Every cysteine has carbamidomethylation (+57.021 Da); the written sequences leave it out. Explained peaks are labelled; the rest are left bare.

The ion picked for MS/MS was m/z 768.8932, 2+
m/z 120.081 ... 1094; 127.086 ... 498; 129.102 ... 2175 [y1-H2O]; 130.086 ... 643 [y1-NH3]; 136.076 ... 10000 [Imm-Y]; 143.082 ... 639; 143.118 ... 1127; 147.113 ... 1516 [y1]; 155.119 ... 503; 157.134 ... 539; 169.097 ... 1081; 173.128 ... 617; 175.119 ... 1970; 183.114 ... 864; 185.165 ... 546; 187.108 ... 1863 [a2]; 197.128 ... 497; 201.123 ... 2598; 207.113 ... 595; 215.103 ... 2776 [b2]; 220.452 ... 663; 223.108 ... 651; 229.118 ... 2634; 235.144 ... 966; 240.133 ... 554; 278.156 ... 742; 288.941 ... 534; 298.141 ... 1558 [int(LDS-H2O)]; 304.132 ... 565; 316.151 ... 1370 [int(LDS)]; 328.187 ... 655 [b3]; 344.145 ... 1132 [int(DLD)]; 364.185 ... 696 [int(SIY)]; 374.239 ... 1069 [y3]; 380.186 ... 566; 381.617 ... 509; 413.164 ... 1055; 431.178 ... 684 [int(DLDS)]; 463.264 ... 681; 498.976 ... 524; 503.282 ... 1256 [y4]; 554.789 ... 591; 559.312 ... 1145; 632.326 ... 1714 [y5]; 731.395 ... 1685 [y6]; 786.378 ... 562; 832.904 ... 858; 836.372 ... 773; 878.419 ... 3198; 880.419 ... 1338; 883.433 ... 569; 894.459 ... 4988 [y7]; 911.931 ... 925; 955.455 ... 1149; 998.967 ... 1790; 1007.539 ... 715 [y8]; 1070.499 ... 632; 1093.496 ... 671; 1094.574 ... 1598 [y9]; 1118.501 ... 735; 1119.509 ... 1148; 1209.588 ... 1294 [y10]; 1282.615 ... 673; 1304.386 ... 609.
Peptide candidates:
  VDLDSIYVEENLK (confidence 99%)
Modifications: none | Monoisotopic mass: 1535.7719 Da | Precursor mass error: -0.0 ppm | Share of listed intensity explained: 49% | Bonds covered: 10 of 12 | Precursor neutral mass: 1535.772 Da | Order taken from the database: V1-D2, N11-L12

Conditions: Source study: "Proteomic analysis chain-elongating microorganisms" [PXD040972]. Experimental condition: organism: Clostridium kluyveri-dominated enrichment culture; material: cell pellet; medium: mineral medium. Protease for the digest: trypsin. Fragmentation: HCD; instrument: Q Exactive.